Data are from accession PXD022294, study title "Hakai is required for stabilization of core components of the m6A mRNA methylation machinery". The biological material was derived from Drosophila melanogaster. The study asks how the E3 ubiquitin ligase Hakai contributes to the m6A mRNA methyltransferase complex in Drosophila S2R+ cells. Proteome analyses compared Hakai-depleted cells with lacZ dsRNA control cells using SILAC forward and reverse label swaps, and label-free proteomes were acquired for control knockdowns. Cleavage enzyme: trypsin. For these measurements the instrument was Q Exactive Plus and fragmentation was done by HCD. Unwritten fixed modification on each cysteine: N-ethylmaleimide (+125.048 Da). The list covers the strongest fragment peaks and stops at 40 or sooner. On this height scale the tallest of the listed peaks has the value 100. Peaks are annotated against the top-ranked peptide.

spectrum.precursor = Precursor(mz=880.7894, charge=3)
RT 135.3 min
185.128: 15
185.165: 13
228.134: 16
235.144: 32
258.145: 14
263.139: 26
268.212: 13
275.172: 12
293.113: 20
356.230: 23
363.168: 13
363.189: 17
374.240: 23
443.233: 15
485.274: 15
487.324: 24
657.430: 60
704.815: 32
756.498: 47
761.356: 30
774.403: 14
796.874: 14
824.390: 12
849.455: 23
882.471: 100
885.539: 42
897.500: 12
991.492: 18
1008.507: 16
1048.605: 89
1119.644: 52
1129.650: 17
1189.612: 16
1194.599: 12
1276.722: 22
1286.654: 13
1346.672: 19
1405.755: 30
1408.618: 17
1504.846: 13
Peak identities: 185.128 internal-LA, 228.134 internal-NL, 235.144 a2, 258.145 y2-NH3, 263.139 b2, 275.172 y2, 293.113 internal-YE, 374.240 y3, 487.324 y4, 657.430 y6, 704.815 b13++, 756.498 y7, 761.356 b14++, 796.874 b15++, 885.539 y8, 1048.605 y9, 1119.644 y10, 1189.612 y22++, 1408.618 b13
Leading candidate: VYAEAATKEDTDNLAYEVGLLVQK (90%)
Backbone bonds with an ion: 10 of 23; Source protein: Phosphoacetylglucosamine mutase (nst, Q9VTZ4); Organism: Drosophila melanogaster; Observed mass: 2639.346 Da; Residues the ladder does not order: V1-Y2, A3-N13, G19-L20, Q23-K24
Probably mixed in: GAKVEFQDALLLLSEK (2+, m/z 881.00): 356.230 b4, 363.189 y3, 485.274 b5, 1129.650 y10, 1276.722 y11, 1405.755 y12